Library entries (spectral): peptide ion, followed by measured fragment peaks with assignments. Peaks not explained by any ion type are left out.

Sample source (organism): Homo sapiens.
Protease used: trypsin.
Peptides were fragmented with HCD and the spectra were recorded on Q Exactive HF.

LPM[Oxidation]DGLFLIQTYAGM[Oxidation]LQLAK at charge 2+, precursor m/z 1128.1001
129.103:100 (y1-H2O)
120.081:98 (imm F)
1239.628:76 (y11)
1352.729:72 (y12)
136.076:69 (imm Y)
1111.578:69 (y10)
530.228:64 (b5)
1401.804:58 (y13-CH4SO)
1612.888:57 (y14)
790.372:56 (b7)
762.386:55 (a7)
360.122:55 (int PM[Oxidation]D)
1222.625:55 (y11-NH3)
712.430:29 (y7-CH4SO)
677.298:27 (int PM[Oxidation]DGLF)
726.379:27 (b7-CH4SO)
1010.526:25 (y9)
776.426:23 (y7)
572.378:21 (y5)
211.145:19 (b2)
409.204:19 (b4-CH4SO)
318.183:16 (int GLF)
473.206:16 (b4)
147.113:14 (y1)
183.149:14 (a2)
218.149:13 (y2)
Confidence in the match: confident

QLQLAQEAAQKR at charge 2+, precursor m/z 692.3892
901.484:100 (y8)
1014.571:73 (y9)
353.182:68 (b3-NH3)
830.448:62 (y7)
1142.629:56 (y10)
683.879:53 (prec-NH3^2)
683.382:47 (prec-H2O^2)
214.155:40 (a2)
702.387:34 (y6)
242.149:31 (b2)
370.207:30 (b3)
573.348:27 (y5)
175.119:24 (y1)
224.140:22 (b2-H2O)
502.310:19 (y4)
466.267:16 (b4-NH3)
225.124:14 (b2-NH3)
352.197:14 (b3-H2O)
1125.605:12 (y10-NH3)
563.307:7 (y10-NH3^2)
571.816:7 (y10^2)
813.420:6 (y7-NH3)
431.273:6 (y3)
884.457:6 (y8-NH3)
465.283:5 (b4-H2O)
537.305:5 (b5-NH3)
303.214:5 (y2)
507.788:4 (y9^2)
313.187:4 (int QLA)
258.109:3 (int QE)
Confidence in the match: confident

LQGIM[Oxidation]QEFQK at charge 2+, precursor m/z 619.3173
996.477:100 (y8)
932.485:67 (y8-CH4SO)
129.102:47 (y1-H2O)
826.378:40 (y6)
242.150:37 (b2)
299.173:21 (b3)
147.113:19 (y1)
120.081:17 (imm F)
258.144:15 (y2-NH3)
422.237:14 (y3)
553.768:14 (y9-H2O^2)
225.122:13 (b2-NH3)
130.087:10 (y1-NH3)
Confidence in the match: confident

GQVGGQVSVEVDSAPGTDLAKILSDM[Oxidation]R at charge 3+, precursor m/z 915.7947
186.087:100 (b2)
1432.747:60 (y13)
1368.748:44 (y13-CH4SO)
716.874:43 (y13^2)
322.154:37 (y2)
342.178:36 (b4)
1060.526:32 (y20^2)
258.156:27 (y2-CH4SO)
967.475:23 (y18^2)
169.061:22 (b2-NH3)
795.911:19 (y15^2)
684.873:19 (y13-CH4SO^2)
637.297:18 (y5)
1231.110:18 (y24^2)
243.109:18 (int GGQ)
750.384:15 (y6)
285.155:10 (b3)
524.210:9 (y4)
878.463:9 (y7)
316.150:9 (int SVE)
853.428:9 (y16^2)
1705.836:9 (y16)
1028.529:8 (y20-CH4SO^2)
1503.789:8 (y14)
902.957:8 (y17^2)
1110.055:7 (y21^2)
527.257:7 (b6)
1062.603:7 (y9)
1590.806:7 (y15)
1199.107:6 (y24-CH4SO^2)
187.107:6 (int VS)
175.120:6 (y1)
510.236:6 (b6-NH3)
415.217:5 (int VSVE)
157.097:4 (int VG)
Confidence in the match: confident

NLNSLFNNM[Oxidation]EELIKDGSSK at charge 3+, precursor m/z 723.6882
200.139:100 (a2)
621.319:39 (y6)
228.135:36 (b2)
493.227:26 (y5)
378.200:24 (y4)
183.113:22 (int SL-H2O)
315.166:19 (int LNS)
847.485:18 (y8)
734.404:16 (y7)
1105.581:15 (y10)
814.883:15 (y14^2 isotope)
202.082:14 (int NS)
814.380:13 (y14^2)
211.108:13 (b2-NH3)
120.081:12 (imm F)
129.102:11 (y1-H2O)
976.522:11 (y9)
741.351:11 (y13^2 isotope)
740.849:10 (y13^2)
971.460:10 (y17^2)
683.832:10 (y12^2)
325.150:10 (b3-NH3)
1480.695:9 (y13)
297.156:8 (int LNS-H2O)
342.176:8 (b3)
234.146:8 (y2)
1366.653:7 (y12)
262.116:7 (int FN)
411.199:5 (b4-H2O)
914.440:4 (y16^2)
201.124:4 (int SL)
1252.604:4 (y11)
Confidence in the match: confident